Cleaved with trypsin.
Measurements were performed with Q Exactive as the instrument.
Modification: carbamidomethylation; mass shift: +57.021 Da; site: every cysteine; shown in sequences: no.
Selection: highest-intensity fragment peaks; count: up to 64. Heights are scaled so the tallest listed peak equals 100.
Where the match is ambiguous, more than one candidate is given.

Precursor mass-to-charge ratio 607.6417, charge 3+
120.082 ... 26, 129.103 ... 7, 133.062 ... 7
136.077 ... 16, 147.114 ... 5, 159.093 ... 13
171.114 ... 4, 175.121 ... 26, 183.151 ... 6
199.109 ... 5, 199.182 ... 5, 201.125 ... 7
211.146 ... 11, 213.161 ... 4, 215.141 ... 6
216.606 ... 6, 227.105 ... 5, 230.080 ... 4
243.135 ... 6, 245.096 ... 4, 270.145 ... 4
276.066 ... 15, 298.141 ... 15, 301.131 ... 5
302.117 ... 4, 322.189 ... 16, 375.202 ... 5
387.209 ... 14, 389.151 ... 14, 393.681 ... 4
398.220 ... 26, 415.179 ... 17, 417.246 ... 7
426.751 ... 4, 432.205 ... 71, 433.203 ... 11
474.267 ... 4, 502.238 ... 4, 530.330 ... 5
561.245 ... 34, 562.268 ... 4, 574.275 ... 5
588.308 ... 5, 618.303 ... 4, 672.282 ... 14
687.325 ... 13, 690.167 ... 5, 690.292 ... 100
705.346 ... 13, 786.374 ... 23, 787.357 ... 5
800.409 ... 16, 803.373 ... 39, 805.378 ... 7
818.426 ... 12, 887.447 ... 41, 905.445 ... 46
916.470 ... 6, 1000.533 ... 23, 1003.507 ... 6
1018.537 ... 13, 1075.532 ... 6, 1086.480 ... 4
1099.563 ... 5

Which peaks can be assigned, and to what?
175.12 y1; 432.21 y3; 216.61 y3++; 561.25 y4; 690.29 y5; 803.37 y6; 916.47 y7; 1003.51 y8; 502.24 y8++; 398.22 b3; 618.30 b5; 705.35 b6; 818.43 b7; 905.45 b8; 1018.54 b9; 415.18 y3-NH3; 672.28 y5-H2O; 393.68 y6-NH3++; 1099.56 y9-NH3; 687.33 b6-H2O; 800.41 b7-H2O; 887.45 b8-H2O; 1000.53 b9-H2O; 199.11 int EP-CO; 201.13 int SI; 215.14 int IE-CO; 227.11 int EP; 243.14 int IE; 301.13 int HY; 120.08 immonium F; 136.08 immonium Y

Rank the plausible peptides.
IFHYGSISLIEEPCR
Confidence in the match: firm